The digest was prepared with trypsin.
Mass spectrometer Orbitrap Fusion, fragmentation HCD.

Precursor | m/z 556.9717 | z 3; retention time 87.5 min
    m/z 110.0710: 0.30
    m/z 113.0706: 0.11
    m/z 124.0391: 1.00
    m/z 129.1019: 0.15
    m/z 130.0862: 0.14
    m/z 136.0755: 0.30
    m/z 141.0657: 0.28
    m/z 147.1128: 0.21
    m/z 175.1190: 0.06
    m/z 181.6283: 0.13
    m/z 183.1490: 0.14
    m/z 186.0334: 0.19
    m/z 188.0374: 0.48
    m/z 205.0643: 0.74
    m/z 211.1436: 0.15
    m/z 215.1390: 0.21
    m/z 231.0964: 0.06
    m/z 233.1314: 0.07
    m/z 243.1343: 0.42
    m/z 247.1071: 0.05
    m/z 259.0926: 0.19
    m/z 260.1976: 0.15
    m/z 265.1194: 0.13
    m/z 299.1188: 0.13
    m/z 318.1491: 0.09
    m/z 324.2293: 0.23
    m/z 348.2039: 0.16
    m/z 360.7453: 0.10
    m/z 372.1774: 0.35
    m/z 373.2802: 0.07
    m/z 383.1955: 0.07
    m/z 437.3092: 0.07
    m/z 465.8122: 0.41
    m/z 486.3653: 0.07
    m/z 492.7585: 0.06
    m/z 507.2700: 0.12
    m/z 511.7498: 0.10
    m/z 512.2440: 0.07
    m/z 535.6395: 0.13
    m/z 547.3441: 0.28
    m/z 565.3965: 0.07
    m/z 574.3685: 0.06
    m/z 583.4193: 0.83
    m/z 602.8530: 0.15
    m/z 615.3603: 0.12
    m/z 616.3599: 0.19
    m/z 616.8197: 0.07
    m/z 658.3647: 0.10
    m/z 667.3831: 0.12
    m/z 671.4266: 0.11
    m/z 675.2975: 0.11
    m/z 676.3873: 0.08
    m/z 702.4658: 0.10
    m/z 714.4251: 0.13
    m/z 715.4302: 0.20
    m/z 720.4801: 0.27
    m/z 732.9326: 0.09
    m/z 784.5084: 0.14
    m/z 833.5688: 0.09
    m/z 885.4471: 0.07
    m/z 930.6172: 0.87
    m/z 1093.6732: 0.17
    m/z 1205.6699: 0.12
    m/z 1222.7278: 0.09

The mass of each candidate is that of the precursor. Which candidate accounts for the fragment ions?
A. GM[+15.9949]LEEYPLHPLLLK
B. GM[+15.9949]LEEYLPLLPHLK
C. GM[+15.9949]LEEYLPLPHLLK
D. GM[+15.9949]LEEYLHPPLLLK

Option A, GM[+15.9949]LEEYPLHPLLLK. Matching the b and y ions to the spectrum gives 17 for A, 13 for B, 14 for C and 14 for D.

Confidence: near certain
Interpreted peaks:
y1	147.1128
y2	260.1976
y3	373.2802
y4	486.3653
y5	583.4193
y6	720.4801
y6²⁺	360.7453
y7	833.5688
y8	930.6172
y8²⁺	465.8122
y9	1093.6732
y9²⁺	547.3441
y10	1222.7278
y11²⁺	676.3873
y12²⁺	732.9326
b2	205.0643
b3	318.1491
y1-H2O	129.1019
y1-NH3	130.0862
y10-H2O²⁺	602.8530
y11-H2O²⁺	667.3831
b2-CH4SO	141.0657
b4-CH4SO	383.1955
b6-CH4SO	675.2975
precursor-CH4SO³⁺	535.6395
int(PL-CO)	183.1490
int(PL)	211.1436
int(LE-CO)	215.1390
int(EE-CO)	231.0964
int(LE)	243.1343
int(EE)	259.0926
int(PLL)	324.2293
int(PLH)	348.2039
int(LEE)	372.1774
int(PLHPLL)	671.4266
H immonium	110.0710
Y immonium	136.0755